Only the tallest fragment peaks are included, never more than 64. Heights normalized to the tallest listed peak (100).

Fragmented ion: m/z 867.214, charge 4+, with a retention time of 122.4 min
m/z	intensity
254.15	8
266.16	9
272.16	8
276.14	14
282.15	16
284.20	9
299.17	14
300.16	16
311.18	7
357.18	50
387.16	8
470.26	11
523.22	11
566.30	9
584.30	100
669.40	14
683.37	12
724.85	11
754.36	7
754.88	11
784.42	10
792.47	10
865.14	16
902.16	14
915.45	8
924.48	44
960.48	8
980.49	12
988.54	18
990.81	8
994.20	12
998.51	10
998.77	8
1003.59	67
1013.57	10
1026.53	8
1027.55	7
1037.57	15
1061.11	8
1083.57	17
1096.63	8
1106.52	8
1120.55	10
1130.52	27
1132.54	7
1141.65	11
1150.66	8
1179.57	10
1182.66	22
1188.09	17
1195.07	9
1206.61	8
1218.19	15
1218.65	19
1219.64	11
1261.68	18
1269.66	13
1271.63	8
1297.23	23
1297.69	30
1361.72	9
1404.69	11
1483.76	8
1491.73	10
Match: (ac)-ASVGLQFQASAGDADPQSRPLLLLGQLQHLHR (prob. 90%)
PTMs: acetylation on the N-terminus; Calculated monoisotopic mass: 3464.8277 Da; Matched intensity: 33%; Backbone bonds with an ion: 12 of 31; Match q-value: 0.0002; Order taken from the database: A1-V3, Q6-Q8, G12-D13, P16-L24, Q26-R32
Assignments: 311.18 -> y7^3, 988.54 -> y8, 1003.59 -> y17^2, 669.40 -> y17^3, 1061.11 -> y18^2, 1096.63 -> y19^2, 1182.66 -> y21^2, 1218.19 -> y22^2, 1261.68 -> y23^2, 865.14 -> y24^3, 300.16 -> b3, 357.18 -> b4, 470.26 -> b5, 282.15 -> b3-H2O, 272.16 -> a3, 284.20 -> int. LLG, 299.17 -> int. GLQ

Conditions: The sample material stems from Mus musculus. Proteins were cut into peptides with trypsin. MS/MS on Orbitrap Exploris 480, fragmentation by HCD.